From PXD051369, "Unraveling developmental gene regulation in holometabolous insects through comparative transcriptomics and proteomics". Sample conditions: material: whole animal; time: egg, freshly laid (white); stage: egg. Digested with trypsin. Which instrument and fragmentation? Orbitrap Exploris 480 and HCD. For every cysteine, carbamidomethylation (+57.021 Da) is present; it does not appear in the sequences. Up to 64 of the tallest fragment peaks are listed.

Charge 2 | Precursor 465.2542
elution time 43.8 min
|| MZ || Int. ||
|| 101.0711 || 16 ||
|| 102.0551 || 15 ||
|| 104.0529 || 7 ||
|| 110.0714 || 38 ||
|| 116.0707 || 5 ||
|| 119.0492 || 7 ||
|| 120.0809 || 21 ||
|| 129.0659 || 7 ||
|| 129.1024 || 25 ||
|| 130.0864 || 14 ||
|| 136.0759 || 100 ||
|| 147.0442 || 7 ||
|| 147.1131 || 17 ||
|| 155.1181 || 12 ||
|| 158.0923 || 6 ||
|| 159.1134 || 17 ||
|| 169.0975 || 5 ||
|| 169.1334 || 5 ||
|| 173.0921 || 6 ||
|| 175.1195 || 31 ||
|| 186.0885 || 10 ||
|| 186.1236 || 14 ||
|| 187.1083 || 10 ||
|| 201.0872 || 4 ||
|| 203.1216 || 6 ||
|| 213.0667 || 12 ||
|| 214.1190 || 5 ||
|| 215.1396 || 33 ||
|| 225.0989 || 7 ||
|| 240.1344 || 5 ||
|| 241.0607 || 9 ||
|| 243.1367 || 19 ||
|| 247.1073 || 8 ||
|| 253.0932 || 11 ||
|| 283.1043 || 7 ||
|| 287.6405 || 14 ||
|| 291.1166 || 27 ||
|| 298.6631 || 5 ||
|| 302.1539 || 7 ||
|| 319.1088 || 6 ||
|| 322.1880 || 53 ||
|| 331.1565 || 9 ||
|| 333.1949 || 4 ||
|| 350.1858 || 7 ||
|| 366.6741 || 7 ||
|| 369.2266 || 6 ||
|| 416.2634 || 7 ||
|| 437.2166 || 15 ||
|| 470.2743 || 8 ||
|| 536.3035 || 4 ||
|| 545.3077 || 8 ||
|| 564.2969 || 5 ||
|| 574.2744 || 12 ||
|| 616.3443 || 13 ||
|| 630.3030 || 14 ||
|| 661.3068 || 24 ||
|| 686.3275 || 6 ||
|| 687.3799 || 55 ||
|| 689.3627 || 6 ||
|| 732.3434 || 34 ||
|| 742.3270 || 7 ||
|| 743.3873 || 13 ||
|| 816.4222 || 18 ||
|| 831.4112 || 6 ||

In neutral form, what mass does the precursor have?
928.494 Da, the result of (m/z minus 1.00728) times 2.

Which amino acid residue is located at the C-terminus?
Arginine [R].

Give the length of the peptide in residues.
8 residues in total.

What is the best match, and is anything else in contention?
LEAAELQR
Match confidence: high

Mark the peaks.
175.1195 (y(1)) | 416.2634 (y(3)) | 545.3077 (y(4)) | 616.3443 (y(5)) | 687.3799 (y(6)) | 816.4222 (y(7)) | 243.1367 (b(2)) | 158.0923 (y(1)-NH3) | 215.1396 (a(2)) | 101.0711 (Q immonium) | 102.0551 (E immonium)

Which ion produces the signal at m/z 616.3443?
Peak at m/z 616.3443, assigned y(5): the last 5 residues (AELQR), charge 1+.